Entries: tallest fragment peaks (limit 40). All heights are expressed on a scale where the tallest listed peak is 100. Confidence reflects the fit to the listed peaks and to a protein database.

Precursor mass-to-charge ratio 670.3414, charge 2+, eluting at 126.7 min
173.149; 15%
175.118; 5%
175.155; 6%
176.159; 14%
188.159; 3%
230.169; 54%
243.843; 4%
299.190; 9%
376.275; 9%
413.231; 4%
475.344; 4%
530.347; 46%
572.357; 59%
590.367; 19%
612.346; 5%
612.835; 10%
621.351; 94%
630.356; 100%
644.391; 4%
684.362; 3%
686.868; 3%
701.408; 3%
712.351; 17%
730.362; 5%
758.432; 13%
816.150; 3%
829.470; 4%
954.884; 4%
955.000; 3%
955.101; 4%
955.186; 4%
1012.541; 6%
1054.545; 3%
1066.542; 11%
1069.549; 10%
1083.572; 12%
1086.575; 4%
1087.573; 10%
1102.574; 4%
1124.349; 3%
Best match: [TMT6plex]-S[Phospho]NAGGNPGK[TMT6plex] - firm, 99%
Modified residues: a TMT 6/10/11-plex tag on the N-terminus, phosphorylation on S1 and a TMT 6/10/11-plex tag on K9
Elemental formula: C47[13C]8H93N14[15N]2O20P
Precursor mass error: -1.2 ppm
Matched intensity: 42%
Bonds covered: 6 of 8
Protein match: Nudix hydrolase domain-containing protein (CHLRE_12g551800v5, A0A2K3D649)
Organism: Chlamydomonas reinhardtii
Observed mass: 1338.668 Da
Residues whose order the peaks leave open: S1-N2, P7-G8
Interpreted peaks: 230.169 is cleaved tag, 376.275 is y1, 413.231 is b2-H3PO4, 530.347 is y3, 621.351 is p-H3PO4²⁺, 644.391 is y4, 701.408 is y5, 712.351 is b6-H3PO4, 758.432 is y6, 829.470 is y7

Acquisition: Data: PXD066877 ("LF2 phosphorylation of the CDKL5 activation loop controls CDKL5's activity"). Organism: Chlamydomonas reinhardtii. Enzymatic digestion was performed using trypsin. The technique used to fragment the peptides was HCD.